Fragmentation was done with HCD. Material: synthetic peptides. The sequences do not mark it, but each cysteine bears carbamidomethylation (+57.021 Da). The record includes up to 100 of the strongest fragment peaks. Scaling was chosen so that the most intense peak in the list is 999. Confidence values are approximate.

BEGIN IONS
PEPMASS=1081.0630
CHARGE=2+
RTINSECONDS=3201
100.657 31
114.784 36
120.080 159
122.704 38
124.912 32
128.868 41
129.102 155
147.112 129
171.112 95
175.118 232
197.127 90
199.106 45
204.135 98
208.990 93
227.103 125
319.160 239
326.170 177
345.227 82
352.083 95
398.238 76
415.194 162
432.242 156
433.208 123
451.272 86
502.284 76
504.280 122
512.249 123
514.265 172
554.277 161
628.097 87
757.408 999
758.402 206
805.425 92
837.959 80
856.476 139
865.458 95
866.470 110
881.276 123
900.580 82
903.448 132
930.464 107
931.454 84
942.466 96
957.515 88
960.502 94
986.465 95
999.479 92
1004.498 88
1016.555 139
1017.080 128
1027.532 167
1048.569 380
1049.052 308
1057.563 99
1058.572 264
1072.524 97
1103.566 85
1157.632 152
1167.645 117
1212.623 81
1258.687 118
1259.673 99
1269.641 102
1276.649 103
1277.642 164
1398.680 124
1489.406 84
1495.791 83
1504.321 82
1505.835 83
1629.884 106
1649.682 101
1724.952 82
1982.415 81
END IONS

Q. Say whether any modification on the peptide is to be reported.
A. No.

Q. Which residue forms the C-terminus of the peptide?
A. Lysine [K].

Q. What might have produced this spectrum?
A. TPFSVGWQTVTTVPEVIDGK (prob. 0.99)

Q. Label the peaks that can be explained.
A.
147.112  y1
204.135  y2
319.160  y3
432.242  y4
757.408  y7
856.476  y8
957.515  y9
1058.572  y10
1157.632  y11
1258.687  y12
199.106  b2
433.208  b4
903.448  b8
1004.498  b9
1103.566  b10
129.102  y1-H2O
415.194  b4-H2O
514.265  b5-H2O
986.465  b9-H2O
171.112  a2
326.170  internal-VPE
554.277  internal-PEVID
120.080  imm. F

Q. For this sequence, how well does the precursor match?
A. The theoretical value, m/z 1081.0624, yields a relative error of +0.5 ppm.

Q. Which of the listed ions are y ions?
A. y1, y2, y3, y4, y7, y8, y9, y10, y11 and y12.

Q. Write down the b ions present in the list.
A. b2, b4, b8, b9 and b10.

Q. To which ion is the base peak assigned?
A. Identity of m/z 757.408: y7 - the last 7 residues (PEVIDGK), charge 1+.